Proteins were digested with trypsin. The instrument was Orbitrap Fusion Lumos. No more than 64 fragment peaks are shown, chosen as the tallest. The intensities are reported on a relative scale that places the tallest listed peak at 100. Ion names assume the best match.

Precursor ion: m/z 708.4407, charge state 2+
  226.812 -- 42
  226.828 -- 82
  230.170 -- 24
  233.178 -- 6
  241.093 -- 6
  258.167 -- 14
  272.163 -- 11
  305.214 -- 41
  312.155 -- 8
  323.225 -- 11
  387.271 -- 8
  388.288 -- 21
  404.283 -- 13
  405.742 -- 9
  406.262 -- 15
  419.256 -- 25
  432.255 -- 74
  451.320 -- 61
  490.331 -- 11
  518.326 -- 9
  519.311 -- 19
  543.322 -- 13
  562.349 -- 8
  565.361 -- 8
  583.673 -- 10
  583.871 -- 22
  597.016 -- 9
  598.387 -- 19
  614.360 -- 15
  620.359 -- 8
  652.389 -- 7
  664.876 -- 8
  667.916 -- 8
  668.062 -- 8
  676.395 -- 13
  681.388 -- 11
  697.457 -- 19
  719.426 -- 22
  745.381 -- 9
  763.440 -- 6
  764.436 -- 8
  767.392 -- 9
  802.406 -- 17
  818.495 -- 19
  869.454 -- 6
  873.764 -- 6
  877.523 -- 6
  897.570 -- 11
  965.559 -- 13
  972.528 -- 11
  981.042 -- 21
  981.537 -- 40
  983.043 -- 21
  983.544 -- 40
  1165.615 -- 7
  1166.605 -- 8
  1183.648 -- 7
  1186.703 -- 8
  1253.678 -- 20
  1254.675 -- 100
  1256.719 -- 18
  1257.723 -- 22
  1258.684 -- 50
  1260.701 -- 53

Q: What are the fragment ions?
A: 451.320 y1; 598.387 y2; 697.457 y3; 897.570 y5; 404.283 b1; 519.311 b2; 620.359 b3; 719.426 b4; 818.495 b5; 965.559 b6; 305.214 cleaved tag

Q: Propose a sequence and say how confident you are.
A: (tmtpro)-VN(deam)TVVFK(tmtpro)
Assignment confidence: high, 99%

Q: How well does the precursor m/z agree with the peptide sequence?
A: m/z calculated: 708.4413. Resulting error: -0.9 ppm.

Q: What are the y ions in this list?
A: y1, y2, y3 and y5.

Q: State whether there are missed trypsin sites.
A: Zero.

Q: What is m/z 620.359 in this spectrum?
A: At m/z 620.359: b3, corresponding to the first 3 residues (VNT), charge 1+.